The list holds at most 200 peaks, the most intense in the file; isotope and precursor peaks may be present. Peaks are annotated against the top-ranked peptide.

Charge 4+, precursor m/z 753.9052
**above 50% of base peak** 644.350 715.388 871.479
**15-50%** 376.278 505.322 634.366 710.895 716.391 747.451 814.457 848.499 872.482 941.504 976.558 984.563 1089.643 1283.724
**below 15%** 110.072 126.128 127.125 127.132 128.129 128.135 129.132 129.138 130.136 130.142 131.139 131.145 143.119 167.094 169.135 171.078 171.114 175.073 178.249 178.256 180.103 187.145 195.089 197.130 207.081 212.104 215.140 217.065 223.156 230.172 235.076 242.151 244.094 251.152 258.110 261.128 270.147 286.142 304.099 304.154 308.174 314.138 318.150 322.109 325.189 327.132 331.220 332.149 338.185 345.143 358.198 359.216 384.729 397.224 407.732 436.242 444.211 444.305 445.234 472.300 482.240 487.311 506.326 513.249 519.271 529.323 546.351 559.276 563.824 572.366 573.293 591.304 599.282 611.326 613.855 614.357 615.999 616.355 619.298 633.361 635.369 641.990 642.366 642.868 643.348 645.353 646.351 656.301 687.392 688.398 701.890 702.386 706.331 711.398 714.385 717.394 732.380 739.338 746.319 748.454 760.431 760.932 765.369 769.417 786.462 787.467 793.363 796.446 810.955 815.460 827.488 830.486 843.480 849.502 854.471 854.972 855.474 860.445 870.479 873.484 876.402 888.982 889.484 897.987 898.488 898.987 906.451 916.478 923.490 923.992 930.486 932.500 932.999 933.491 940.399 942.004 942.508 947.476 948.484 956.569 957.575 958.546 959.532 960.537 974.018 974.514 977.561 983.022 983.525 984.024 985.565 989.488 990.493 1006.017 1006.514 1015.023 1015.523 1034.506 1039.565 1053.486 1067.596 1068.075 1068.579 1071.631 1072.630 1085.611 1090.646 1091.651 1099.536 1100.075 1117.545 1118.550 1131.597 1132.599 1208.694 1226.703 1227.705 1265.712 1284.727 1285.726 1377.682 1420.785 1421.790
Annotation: 110.07 = Imm-H, 126.13 = tag reporter, 127.13 = tag reporter, 127.13 = tag reporter, 128.13 = tag reporter, 128.14 = tag reporter, 129.13 = tag reporter, 129.14 = tag reporter, 130.14 = tag reporter, 130.14 = tag reporter, 131.14 = tag reporter, 131.15 = tag reporter, 143.12 = internal IG-CO, 167.09 = internal HG-CO, 171.11 = internal IG, 175.07 = internal SS, 187.15 = internal TI-CO, 195.09 = internal HG, 197.13 = internal TI-H2O, 207.08 = internal M(+15.99)S-CO, 215.14 = internal TI, 217.07 = internal M(+15.99)S-H2O, 223.16 = internal HL-CO, 230.17 = intact tag, 235.08 = internal M(+15.99)S, 242.15 = internal LQ, 244.09 = internal GDA, 251.15 = internal HL, 261.13 = internal LM(+15.99), 286.14 = internal IGD, 304.10 = internal M(+15.99)SS-H2O, 308.17 = internal GHL, 318.15 = internal GLM(+15.99), 322.11 = internal M(+15.99)SS, 331.22 = a(1)+, 332.15 = internal HGH, 338.19 = internal TVH, 359.22 = b(1)+, 376.28 = y(1)+, 444.31 = a(2)+, 445.23 = internal HGHL, 472.30 = b(2)+, 487.31 = y(2)-H2O+, 505.32 = y(2)+, 506.33 = y(2)+ 13C, 529.32 = b(3)+, 613.86 = y(8)++, 614.36 = y(8)++ 13C, 616.36 = y(3)-H2O+, 633.36 = y(9)-H2O++, 634.37 = y(3)+, 635.37 = y(3)+ 13C, 641.99 = b(17)+++, 642.37 = y(9)++, 642.87 = y(9)++ 13C, 644.35 = b(4)+, 645.35 = b(4)+ 13C, 646.35 = b(4)+ 13C2, 687.39 = a(5)+, 688.40 = a(5)+ 13C, 701.89 = y(10)-H2O++, 702.39 = y(10)-H2O++ 13C, 710.90 = y(10)++, 711.40 = y(10)++ 13C, 715.39 = b(5)+, 716.39 = b(5)+ 13C, 717.39 = b(5)+ 13C2, 747.45 = y(4)+, 748.45 = y(4)+ 13C, 760.43 = y(11)++, 760.93 = y(11)++ 13C, 786.46 = a(6)+, 787.47 = a(6)+ 13C, 796.45 = b(6)-H2O+, 810.96 = y(12)++, 814.46 = b(6)+, 815.46 = b(6)+ 13C, 830.49 = y(5)-H2O+, 843.48 = a(7)+, 848.50 = y(5)+, 849.50 = y(5)+ 13C, 854.47 = y(13)++, 854.97 = y(13)++ 13C, 855.47 = y(13)++ 13C2, 871.48 = b(7)+, 872.48 = b(7)+ 13C, 873.48 = b(7)+ 13C2, 888.98 = y(14)-H2O++, 889.48 = y(14)-H2O++ 13C, 897.99 = y(14)++, 898.49 = y(14)++ 13C, 898.99 = y(14)++ 13C2, 932.50 = y(15)-H2O++, 933.00 = y(15)-H2O++ 13C, 941.50 = y(15)++, 942.00 = y(15)++ 13C, 942.51 = y(15)++ 13C2, 956.57 = a(8)+, 957.58 = a(8)+ 13C, 958.55 = y(6)-H2O+, 959.53 = y(6)-NH3+, 960.54 = y(6)-NH3+ 13C, 976.56 = y(6)+, 977.56 = y(6)+ 13C, 983.02 = y(16)-CH4SO++, 983.53 = y(16)-CH4SO++ 13C, 984.02 = y(16)-CH4SO++ 13C2, 984.56 = b(8)+, 985.57 = b(8)+ 13C, 1006.02 = y(16)-H2O++, 1006.51 = y(16)-H2O++ 13C, 1015.02 = y(16)++, 1015.52 = y(16)++ 13C, 1067.60 = b(9)-CH4SO+, 1068.08 = y(18)-CH4SO++, 1068.58 = y(18)-CH4SO++ 13C, 1071.63 = y(7)-H2O+, 1072.63 = y(7)-H2O+ 13C, 1089.64 = y(7)+, 1090.65 = y(7)+ 13C, 1091.65 = y(7)+ 13C2, 1100.08 = y(18)++, 1131.60 = b(9)+, 1132.60 = b(9)+ 13C, 1208.69 = y(8)-H2O+, 1226.70 = y(8)+, 1227.71 = y(8)+ 13C, 1265.71 = y(9)-H2O+, 1283.72 = y(9)+, 1284.73 = y(9)+ 13C, 1285.73 = y(9)+ 13C2, 1420.79 = y(10)+, 1421.79 = y(10)+ 13C
Call: (+229.16)-EIGDAVGLM(+15.99)SSSTVHGHLQTIEEK(+229.16)
ID confidence: 99%
Modified residues: a TMT 6/10/11-plex tag on the N-terminus, oxidation on M9 and a TMT 6/10/11-plex tag on K24 | Formula: C123[13C]8H216N32[15N]2O44S | Theoretical neutral mass: 3011.5639 Da | Backbone bonds with an ion: 23 of 23 | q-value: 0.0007 | Source protein: LexA repressor (lexA, B8FWD3) | Observed mass: 3011.592 Da | Order not shown by the fragments: none

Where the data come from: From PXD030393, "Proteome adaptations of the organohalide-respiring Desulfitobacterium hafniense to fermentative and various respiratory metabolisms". Sample source (organism): Desulfitobacterium hafniense DCB-2. Experimental condition: strain: DCB-2; material: cells; extract: OFF-Gel peptide fraction; fraction: 03. Cleavage enzyme: trypsin. MS instrument: Orbitrap Fusion Lumos | fragmentation: HCD.